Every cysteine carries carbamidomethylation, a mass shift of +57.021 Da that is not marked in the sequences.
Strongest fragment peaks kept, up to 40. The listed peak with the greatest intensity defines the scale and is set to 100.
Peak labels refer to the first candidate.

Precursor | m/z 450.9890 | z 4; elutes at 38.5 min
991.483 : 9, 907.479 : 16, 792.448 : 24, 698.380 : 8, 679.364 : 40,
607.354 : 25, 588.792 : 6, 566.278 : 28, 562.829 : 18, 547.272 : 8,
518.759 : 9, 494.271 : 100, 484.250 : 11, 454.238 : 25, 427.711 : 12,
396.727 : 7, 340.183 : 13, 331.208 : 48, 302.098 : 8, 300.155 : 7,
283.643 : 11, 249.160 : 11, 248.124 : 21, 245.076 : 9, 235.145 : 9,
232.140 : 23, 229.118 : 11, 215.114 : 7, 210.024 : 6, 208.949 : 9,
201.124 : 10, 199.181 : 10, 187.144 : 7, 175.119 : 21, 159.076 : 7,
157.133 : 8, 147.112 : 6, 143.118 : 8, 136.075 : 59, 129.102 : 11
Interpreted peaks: 175.12 [y1] | 232.14 [y2] | 331.21 [y3] | 494.27 [y4] | 607.35 [y5] | 248.12 [b4++] | 566.28 [b5] | 283.64 [b5++] | 679.36 [b6] | 340.18 [b6++] | 792.45 [b7] | 396.73 [b7++] | 907.48 [b8] | 454.24 [b8++] | 518.76 [b9++] | 547.27 [b10++] | 215.11 [y2-NH3] | 991.48 [y9-H2O] | 588.79 [b11-H2O++] | 159.08 [internal SA] | 201.12 [internal LD-CO] | 229.12 [internal LD] | 245.08 [internal DE] | 302.10 [internal DEG] | 136.08 [Imm-Y]
Call: RHNSALLDEGTLYVGR
Certainty: 99%
Other contenders: none
Elemental formula: C77H125N25O25
Calculated mass: 1799.9278 Da
Precursor mass error: -0.5 ppm
Bonds covered: 12 of 15
Organism: Amycolatopsis mediterranei
Observed mass: 1799.927 Da
Residues whose order the peaks leave open: R1-S4

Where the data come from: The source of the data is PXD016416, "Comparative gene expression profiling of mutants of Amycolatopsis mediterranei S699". The origin of the sample is Amycolatopsis mediterranei S699. Recorded for this sample: material: cells. The digestion used trypsin. Measurements were performed with Q Exactive as the instrument.